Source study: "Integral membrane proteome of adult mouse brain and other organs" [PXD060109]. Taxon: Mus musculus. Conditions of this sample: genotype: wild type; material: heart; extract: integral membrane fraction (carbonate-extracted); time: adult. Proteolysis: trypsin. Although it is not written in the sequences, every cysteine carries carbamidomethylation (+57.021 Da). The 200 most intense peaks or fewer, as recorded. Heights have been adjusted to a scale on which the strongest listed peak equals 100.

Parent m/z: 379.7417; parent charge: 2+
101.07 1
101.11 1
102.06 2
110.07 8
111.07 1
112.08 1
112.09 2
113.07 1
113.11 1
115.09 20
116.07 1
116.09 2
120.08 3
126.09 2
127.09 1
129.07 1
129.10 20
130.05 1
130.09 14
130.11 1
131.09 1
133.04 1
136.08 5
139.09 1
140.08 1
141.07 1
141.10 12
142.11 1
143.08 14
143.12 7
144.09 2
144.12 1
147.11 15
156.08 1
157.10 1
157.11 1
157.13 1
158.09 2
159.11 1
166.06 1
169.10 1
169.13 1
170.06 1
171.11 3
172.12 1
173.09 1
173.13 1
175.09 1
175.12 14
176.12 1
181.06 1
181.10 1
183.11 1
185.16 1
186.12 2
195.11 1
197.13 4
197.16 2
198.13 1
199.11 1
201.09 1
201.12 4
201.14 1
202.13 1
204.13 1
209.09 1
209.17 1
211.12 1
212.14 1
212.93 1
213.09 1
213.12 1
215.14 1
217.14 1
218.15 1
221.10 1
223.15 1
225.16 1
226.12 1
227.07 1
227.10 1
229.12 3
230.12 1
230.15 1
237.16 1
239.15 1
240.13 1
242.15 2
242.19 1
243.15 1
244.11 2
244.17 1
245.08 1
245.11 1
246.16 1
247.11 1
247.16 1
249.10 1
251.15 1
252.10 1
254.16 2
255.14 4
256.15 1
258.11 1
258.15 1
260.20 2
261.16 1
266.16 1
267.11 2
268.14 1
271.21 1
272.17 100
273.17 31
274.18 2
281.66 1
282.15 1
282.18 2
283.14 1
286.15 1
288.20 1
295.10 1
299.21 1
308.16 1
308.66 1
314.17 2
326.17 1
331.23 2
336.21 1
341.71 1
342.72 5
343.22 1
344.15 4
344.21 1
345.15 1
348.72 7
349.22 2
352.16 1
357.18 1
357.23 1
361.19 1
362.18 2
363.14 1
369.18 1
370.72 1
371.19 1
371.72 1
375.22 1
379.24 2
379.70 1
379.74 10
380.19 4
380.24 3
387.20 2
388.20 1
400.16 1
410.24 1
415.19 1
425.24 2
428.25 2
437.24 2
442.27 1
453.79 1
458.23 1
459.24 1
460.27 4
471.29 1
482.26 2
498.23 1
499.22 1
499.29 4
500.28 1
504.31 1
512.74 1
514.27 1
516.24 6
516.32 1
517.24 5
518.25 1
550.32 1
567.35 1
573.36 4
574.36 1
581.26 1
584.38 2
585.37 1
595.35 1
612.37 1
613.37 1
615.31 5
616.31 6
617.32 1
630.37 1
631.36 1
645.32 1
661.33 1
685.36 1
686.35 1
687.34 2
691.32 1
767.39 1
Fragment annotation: 147.11 [y1], 260.20 [y2], 331.23 [y3], 460.27 [y4], 573.36 [y5], 186.12 [b2], 299.21 [b3], 428.25 [b4], 499.29 [b5], 612.37 [b6], 129.10 [y1-H2O], 130.09 [y1-NH3], 242.19 [y2-H2O], 442.27 [y4-H2O], 169.10 [b2-NH3], 282.18 [b3-NH3], 410.24 [b4-H2O], 482.26 [b5-NH3], 595.35 [b6-NH3], 101.11 [a1], 271.21 [a3], 471.29 [a5], 584.38 [a6], 379.74 [precursor(2+)], 102.06 [imm(E)], 130.11 [y1-H2O+i], 131.09 [y1-NH3+i], 574.36 [y5+i]
Rank 1: KGIEALK [80%]; else KAVEALK [15%]; else GIKEAIK [5%]
More than one peptide fits the precursor and some of the fragments.